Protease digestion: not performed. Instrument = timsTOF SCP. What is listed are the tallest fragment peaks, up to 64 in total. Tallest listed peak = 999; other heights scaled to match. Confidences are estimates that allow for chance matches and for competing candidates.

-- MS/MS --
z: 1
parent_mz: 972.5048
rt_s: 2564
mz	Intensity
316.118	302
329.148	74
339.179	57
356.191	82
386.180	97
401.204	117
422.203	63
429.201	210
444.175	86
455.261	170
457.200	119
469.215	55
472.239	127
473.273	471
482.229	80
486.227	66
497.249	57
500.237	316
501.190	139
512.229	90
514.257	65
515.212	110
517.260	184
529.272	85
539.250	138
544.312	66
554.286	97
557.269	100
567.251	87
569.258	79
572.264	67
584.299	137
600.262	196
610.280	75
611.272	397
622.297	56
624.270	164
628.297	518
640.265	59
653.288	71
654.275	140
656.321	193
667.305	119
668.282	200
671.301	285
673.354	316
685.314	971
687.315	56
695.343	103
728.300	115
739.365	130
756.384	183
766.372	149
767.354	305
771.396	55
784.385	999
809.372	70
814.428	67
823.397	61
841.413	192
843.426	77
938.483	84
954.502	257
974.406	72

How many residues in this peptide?
10 amino acid residues.

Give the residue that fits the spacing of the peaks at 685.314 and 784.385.
Between the peaks lies a gap of 99.071, matching valine (V), for which the residue mass is 99.068.

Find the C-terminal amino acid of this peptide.
L/I, that is, leucine or isoleucine.

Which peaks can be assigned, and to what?
784.39 (b8); 685.31 (b7); 628.30 (b6); 473.27 (y5); 611.27 (b6-NH3); 500.24 (b5); 673.35 (y7); 767.35 (b8-NH3); 316.12 (int. DEA); 954.50 (precursor-H2O); 429.20 (b4); 656.32 (y7-NH3); 841.41 (b9); 756.38 (a8); 766.37 (b8-H2O); 472.24 (a5); 667.31 (b7-H2O); 401.20 (a4); 444.18 (int. DEAQ); 356.19 (int. AQGV); 482.23 (b5-H2O); 610.28 (b6-H2O); 329.15 (int. EAQ); 544.31 (y6); 823.40 (b9-H2O)

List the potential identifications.
ALDEAQGVGL
P(correct): 0.99

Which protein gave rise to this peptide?
Splicing factor 3B subunit 1 (SF3B1, O75533), residues 24 to 33.

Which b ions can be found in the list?
b4, b5, b6, b7, b8 and b9.

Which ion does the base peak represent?
That peak, m/z 784.385, is b8: the first 8 residues (ALDEAQGV), charge 1+.

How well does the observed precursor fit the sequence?
Theoretical m/z = 972.4997, thus error = +5.3 ppm.